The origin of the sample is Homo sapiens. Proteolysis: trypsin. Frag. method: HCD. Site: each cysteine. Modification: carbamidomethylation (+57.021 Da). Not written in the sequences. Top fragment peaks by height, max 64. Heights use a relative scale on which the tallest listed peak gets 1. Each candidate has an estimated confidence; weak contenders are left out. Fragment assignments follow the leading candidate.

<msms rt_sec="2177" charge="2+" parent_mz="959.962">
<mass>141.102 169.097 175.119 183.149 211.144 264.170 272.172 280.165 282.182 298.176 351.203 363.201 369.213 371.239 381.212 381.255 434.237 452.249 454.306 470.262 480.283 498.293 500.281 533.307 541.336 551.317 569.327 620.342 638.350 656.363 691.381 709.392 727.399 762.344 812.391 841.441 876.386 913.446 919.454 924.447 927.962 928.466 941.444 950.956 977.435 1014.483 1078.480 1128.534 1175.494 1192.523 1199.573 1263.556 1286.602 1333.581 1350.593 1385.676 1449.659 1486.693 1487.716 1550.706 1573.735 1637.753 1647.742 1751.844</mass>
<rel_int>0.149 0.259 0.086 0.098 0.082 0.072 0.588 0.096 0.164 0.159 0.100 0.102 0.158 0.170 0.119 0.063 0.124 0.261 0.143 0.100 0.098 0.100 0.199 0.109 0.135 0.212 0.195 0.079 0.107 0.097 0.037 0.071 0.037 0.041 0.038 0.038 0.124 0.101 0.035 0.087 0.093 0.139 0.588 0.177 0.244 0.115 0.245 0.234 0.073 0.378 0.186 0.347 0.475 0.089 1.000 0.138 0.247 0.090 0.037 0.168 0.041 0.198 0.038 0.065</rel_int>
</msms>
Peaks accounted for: 175.119 y1; 272.172 y2; 371.239 y3; 500.281 y4; 762.344 y6; 876.386 y7; 977.435 y8; 1078.480 y9; 1192.523 y10; 1263.556 y11; 1350.593 y12; 1449.659 y13; 1550.706 y14; 1637.753 y15; 924.447 y17++; 169.097 b2; 282.182 b3; 369.213 b4; 470.262 b5; 569.327 b6; 656.363 b7; 727.399 b8; 841.441 b9; 1647.742 b16; 812.391 y7-CH4SO; 1014.483 y9-CH4SO; 1128.534 y10-CH4SO; 1175.494 y10-NH3; 1333.581 y12-NH3; 1573.735 y15-CH4SO; 264.170 b3-H2O; 351.203 b4-H2O; 452.249 b5-H2O; 551.317 b6-H2O; 638.350 b7-H2O; 709.392 b8-H2O; 1286.602 b13-H2O; 141.102 a2; 541.336 a6; 927.962 precursor-CH4SO++; 950.956 precursor-H2O++; 183.149 int PL-CO; 211.144 int PL; 280.165 int PLS-H2O; 298.176 int PLS; 498.293 int PLSTV; 928.466 precursor-CH4SO++ 13C
Leading candidate: APLSTVSANTTNM(+15.99)DEVPR 0.99
Molecular formula: C78H131N23O31S
Calculated monoisotopic mass: 1917.9102 Da
Intensity explained: 80%
Bond coverage: 16 of 17
Source protein: Low density lipoprotein receptor adapter protein 1 (LDLRAP1, Q5SW96)
Position in protein: 221-238
Species: Homo sapiens
Stretches of unproven order: M13-D14